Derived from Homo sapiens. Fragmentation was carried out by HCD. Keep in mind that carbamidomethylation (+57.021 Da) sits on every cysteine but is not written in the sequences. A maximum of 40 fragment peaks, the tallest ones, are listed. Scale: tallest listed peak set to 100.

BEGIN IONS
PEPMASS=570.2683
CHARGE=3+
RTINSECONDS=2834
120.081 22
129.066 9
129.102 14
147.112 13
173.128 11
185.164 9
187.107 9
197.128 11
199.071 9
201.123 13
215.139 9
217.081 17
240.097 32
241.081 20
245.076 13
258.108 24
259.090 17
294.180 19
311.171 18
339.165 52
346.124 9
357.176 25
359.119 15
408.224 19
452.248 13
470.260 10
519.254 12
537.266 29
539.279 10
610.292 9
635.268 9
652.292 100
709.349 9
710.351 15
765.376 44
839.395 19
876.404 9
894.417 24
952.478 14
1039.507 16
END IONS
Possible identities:
* EQVLSEEEIDENFK (very strong)
Formula: C73H113N17O30 | Calculated monoisotopic mass: 1707.7839 Da | Backbone bonds with an ion: 10 of 13 | Protein match: Calpain-1 catalytic subunit (CAPN1, P07384) | Protein positions: 535-548 | Species: Homo sapiens
Explained peaks: {"147.112": "y1 +K", "294.180": "y2 +F", "408.224": "y3 +N", "537.266": "y4 +E", "652.292": "y5 +D", "765.376": "y6 +I", "894.417": "y7 +E", "258.108": "b2 +EQ", "357.176": "b3 +V", "470.260": "b4 +L", "129.102": "y1-H2O", "519.254": "y4-H2O", "635.268": "y5-NH3", "876.404": "y7-H2O", "240.097": "b2-H2O", "241.081": "b2-NH3", "339.165": "b3-H2O", "452.248": "b4-H2O", "539.279": "b5-H2O", "173.128": "int. LS-CO", "199.071": "int. SE-H2O", "201.123": "int. LS", "217.081": "int. SE", "245.076": "int. DE", "259.090": "int. EE", "346.124": "int. SEE", "359.119": "int. DEN", "120.081": "immonium F"}